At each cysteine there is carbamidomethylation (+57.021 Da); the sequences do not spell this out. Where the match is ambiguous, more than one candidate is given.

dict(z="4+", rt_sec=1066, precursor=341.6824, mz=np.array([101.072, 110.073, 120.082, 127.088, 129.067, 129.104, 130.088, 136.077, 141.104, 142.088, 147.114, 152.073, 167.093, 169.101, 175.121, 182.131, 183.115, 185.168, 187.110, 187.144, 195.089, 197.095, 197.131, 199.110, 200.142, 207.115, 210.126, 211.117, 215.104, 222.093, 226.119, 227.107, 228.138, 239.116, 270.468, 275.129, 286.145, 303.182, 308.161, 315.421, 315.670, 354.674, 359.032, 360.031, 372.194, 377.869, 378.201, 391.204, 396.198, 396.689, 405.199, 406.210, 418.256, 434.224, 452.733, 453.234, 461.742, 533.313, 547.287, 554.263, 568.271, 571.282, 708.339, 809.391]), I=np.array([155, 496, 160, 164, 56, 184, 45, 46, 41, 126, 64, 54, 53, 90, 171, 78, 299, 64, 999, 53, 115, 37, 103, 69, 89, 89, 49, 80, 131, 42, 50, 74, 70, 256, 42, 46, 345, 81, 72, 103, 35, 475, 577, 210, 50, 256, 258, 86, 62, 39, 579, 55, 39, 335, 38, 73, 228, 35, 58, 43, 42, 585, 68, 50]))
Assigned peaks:
| m/z | ion |
|---|---|
| 175.12 | y1 |
| 303.18 | y2 |
| 434.22 | y3 |
| 571.28 | y4 |
| 286.15 | y4²⁺ |
| 708.34 | y5 |
| 354.67 | y5²⁺ |
| 809.39 | y6 |
| 405.20 | y6²⁺ |
| 270.47 | y6³⁺ |
| 461.74 | y7²⁺ |
| 308.16 | y7³⁺ |
| 215.10 | b2 |
| 554.26 | y4-NH3 |
| 396.20 | y6-H2O²⁺ |
| 396.69 | y6-NH3²⁺ |
| 452.73 | y7-H2O²⁺ |
| 453.23 | y7-NH3²⁺ |
| 197.10 | b2-H2O |
| 187.11 | a2 |
| 200.14 | int. VQ-CO |
| 228.14 | int. VQ |
| 239.12 | int. TH |
| 275.13 | int. HH |
| 101.07 | immonium Q |
| 110.07 | immonium H |
Assignment: DVQVITHHMQR (0.99)
Theoretical neutral mass: 1362.6827 Da; Intensity explained: 58%; Cleavages seen: 8 of 10; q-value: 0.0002; Neutral mass: 1362.700 Da; Cleavage: one end was not made by the enzyme; Order taken from the database: D1-V2, Q3-V4

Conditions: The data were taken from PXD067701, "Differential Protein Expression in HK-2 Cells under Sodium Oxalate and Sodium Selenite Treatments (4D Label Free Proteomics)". Source organism: Homo sapiens. Sample conditions: strain: HK-2; material: cells. Digestion enzyme: trypsin. Note that the data were acquired on Q Exactive with HCD fragmentation.